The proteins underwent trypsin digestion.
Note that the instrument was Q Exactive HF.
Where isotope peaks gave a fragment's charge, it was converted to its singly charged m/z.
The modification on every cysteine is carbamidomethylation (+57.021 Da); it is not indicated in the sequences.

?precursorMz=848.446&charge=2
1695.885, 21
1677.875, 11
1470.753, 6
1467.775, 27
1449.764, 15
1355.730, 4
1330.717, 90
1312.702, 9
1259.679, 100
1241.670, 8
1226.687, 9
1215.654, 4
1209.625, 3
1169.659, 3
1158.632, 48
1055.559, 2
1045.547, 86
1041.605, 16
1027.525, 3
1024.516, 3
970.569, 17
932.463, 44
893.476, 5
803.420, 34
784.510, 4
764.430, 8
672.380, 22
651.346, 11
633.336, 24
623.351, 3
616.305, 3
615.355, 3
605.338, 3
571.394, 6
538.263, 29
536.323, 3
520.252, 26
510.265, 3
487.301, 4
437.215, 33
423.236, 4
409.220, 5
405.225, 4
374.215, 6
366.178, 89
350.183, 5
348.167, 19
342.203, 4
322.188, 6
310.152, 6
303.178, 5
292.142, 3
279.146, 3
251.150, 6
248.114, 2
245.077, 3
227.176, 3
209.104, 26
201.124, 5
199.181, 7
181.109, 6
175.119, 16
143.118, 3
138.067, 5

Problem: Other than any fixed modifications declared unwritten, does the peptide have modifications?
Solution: No, none.

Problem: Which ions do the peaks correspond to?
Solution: y1 175.119, int(HA-CO) 181.109, int(IL-CO) 199.181, a2 201.124, int(HA) 209.104, int(IL) 227.176, int(LH) 251.150, int(HAT-H2O) 292.142, y2 303.178, int(HAT) 310.152, int(LHA) 322.188, b3-H2O 348.167, b3 366.178, y3 374.215, a4 409.220, int(LHAT) 423.236, b4 437.215, y4 487.301, a5 510.265, b5-H2O 520.252, b5 538.263, y5 615.355, a6 623.351, b6-H2O 633.336, b6 651.346, y6 672.380, b7 764.430, y7 803.420, b8 893.476, y8 932.463, b9 1024.516, y9 1045.547, y10 1158.632, y11-H2O 1241.670, y11 1259.679, y12-H2O 1312.702, y12 1330.717, y13-H2O 1449.764, y13 1467.775, precursor 1695.885

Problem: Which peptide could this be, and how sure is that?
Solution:
- DLHATILEMGQLAQR, probability 0.99